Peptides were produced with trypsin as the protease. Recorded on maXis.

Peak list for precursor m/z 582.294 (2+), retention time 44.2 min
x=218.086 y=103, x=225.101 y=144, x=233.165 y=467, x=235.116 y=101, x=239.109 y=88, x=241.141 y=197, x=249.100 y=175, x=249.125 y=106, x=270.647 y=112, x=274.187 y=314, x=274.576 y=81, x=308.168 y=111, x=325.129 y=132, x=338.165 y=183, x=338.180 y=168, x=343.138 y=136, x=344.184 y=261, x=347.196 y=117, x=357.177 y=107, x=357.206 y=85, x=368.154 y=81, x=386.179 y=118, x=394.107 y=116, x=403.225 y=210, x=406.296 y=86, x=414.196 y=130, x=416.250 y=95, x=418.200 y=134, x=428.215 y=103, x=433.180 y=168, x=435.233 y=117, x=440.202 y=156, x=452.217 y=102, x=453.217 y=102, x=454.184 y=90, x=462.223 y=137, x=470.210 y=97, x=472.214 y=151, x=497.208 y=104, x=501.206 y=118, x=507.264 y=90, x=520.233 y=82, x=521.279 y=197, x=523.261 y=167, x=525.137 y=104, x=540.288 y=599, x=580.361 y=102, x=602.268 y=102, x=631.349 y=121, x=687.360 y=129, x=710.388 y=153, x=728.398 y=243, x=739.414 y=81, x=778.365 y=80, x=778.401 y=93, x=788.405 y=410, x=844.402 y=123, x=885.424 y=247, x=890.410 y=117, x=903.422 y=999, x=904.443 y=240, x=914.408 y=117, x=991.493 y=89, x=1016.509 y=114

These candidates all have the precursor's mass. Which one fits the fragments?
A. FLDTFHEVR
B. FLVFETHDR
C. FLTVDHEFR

Choice A (FLDTFHEVR). The number of matched b and y ions is 11 for A, 3 for B and 3 for C.

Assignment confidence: very high
Fragment assignments:
| m/z | ion |
|---|---|
| 233.165 | a2 |
| 249.125 | int(TF) |
| 270.647 | y4++ |
| 274.187 | y2 |
| 344.184 | y5++ |
| 386.179 | int(TFH) |
| 403.225 | y3 |
| 452.217 | y7++ |
| 501.206 | int(DTFH) |
| 523.261 | y4-NH3 |
| 540.288 | y4 |
| 687.360 | y5 |
| 788.405 | y6 |
| 885.424 | y7-H2O |
| 890.410 | b7 |
| 903.422 | y7 |
| 1016.509 | y8 |